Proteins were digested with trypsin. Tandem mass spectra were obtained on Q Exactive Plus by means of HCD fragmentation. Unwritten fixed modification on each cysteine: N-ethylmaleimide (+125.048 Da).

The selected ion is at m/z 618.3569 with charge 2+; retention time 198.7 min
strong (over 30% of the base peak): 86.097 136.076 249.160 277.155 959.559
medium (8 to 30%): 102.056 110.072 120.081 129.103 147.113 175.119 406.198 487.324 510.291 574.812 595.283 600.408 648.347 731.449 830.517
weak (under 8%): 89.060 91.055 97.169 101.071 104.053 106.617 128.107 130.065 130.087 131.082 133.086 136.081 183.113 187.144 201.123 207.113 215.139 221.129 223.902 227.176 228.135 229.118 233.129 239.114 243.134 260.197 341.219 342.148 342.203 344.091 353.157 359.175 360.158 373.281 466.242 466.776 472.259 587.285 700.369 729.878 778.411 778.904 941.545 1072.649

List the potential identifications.
YLEVMLNIIK (99%)

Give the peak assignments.
y1 = 147.113, y2 = 260.197, y3 = 373.281, y4 = 487.324, y5 = 600.408, y6 = 731.449, y7 = 830.517, y8 = 959.559, y9 = 1072.649, b2 = 277.155, b3 = 406.198, y1-18 = 129.103, y1-17 = 130.087, y8-18 = 941.545, a2 = 249.160, int(EV-28) = 201.123, int(LE-28) = 215.139, int(II) = 227.176, int(LN) = 228.135, int(EV) = 229.118, int(LE) = 243.134, int(LNI) = 341.219, int(EVM-18) = 342.148, int(LEV) = 342.203, int(MLN) = 359.175, int(EVM) = 360.158, int(MLNI) = 472.259, imm. L/I = 86.097, imm. E = 102.056, imm. M = 104.053, imm. Y = 136.076

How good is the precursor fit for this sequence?
By calculation the m/z is 618.3570, which means an error of -0.2 ppm.